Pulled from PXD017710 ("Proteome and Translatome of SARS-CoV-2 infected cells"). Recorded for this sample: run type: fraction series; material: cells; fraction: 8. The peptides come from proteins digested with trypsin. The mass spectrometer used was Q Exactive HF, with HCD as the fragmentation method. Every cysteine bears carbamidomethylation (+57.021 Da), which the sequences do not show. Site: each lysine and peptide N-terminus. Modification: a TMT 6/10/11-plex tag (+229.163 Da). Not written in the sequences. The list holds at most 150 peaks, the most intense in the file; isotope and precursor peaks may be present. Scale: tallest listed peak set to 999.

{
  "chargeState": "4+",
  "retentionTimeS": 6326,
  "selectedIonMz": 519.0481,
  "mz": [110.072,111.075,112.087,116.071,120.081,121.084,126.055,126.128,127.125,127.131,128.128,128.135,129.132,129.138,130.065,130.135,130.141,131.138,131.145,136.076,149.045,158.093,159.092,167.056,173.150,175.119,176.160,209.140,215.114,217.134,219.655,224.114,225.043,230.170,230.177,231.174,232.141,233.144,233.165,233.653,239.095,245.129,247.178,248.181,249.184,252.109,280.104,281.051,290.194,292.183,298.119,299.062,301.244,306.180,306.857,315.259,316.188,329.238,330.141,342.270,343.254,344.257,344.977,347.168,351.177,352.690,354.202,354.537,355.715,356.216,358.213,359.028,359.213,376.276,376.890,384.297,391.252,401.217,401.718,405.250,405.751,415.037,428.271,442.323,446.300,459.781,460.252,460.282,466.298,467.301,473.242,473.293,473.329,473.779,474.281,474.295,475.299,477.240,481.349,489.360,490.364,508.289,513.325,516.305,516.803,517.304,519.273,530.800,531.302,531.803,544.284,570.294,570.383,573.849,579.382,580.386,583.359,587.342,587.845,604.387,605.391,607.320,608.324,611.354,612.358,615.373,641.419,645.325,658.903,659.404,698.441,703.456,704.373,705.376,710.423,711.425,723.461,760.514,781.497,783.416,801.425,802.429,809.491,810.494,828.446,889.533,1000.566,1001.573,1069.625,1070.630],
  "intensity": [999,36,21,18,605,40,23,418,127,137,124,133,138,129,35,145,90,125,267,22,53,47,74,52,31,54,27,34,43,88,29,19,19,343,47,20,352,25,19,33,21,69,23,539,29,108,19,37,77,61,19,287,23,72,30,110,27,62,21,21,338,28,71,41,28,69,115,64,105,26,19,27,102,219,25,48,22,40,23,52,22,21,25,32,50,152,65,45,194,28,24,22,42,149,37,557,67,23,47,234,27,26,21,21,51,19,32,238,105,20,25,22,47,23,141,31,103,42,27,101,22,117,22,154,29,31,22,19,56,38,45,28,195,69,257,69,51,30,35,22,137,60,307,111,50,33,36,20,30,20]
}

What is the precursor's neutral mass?
With 1.00728 as the proton mass, (m/z − 1.00728) × 4 = 2072.163 Da.

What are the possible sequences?
VHLMVHNLVPPFLDGR
P(correct): 0.99
Runners-up: none

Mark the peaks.
* 110.072 = immonium H
* 111.075 = immonium H isotope
* 112.087 = immonium R-17
* 120.081 = immonium F
* 121.084 = immonium F isotope
* 126.128 = reporter
* 127.125 = reporter
* 127.131 = reporter
* 128.128 = reporter
* 128.135 = reporter
* 129.132 = reporter
* 129.138 = reporter
* 130.135 = reporter
* 130.141 = reporter
* 131.138 = reporter
* 131.145 = reporter
* 158.093 = y1-17
* 175.119 = y1
* 215.114 = y2-17
* 217.134 = internal PF-28
* 224.114 = internal HN-28
* 230.170 = whole tag
* 231.174 = whole tag isotope
* 232.141 = y2
* 233.144 = y2 isotope
* 233.653 = b2^2+
* 245.129 = internal PF
* 252.109 = internal HN
* 290.194 = b3^2+
* 301.244 = a1
* 316.188 = b6^3+
* 329.238 = b1
* 330.141 = y3-17
* 347.168 = y3
* 351.177 = internal VHN
* 352.690 = y6^2+
* 354.202 = b7^3+
* 354.537 = b7^3+ isotope
* 355.715 = b4^2+
* 356.216 = b4^2+ isotope
* 358.213 = internal PFL
* 401.217 = y7^2+
* 401.718 = y7^2+ isotope
* 405.250 = b5^2+
* 405.751 = b5^2+ isotope
* 460.252 = y4
* 466.298 = b2
* 467.301 = b2 isotope
* 473.242 = internal PFLD
* 473.779 = b6^2+
* 474.281 = b6^2+ isotope
* 530.800 = b7^2+
* 531.302 = b7^2+ isotope
* 531.803 = b7^2+ 2nd isotope
* 570.294 = internal PPFLD
* 579.382 = b3
* 580.386 = b3 isotope
* 587.342 = b8^2+
* 587.845 = b8^2+ isotope
* 607.320 = y5
* 608.324 = y5 isotope
* 704.373 = y6
* 705.376 = y6 isotope
* 710.423 = b4
* 711.425 = b4 isotope
* 781.497 = a5
* 783.416 = y7-18
* 801.425 = y7
* 802.429 = y7 isotope
* 809.491 = b5
* 810.494 = b5 isotope

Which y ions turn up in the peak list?
y1, y2, y3, y4, y5, y6 and y7.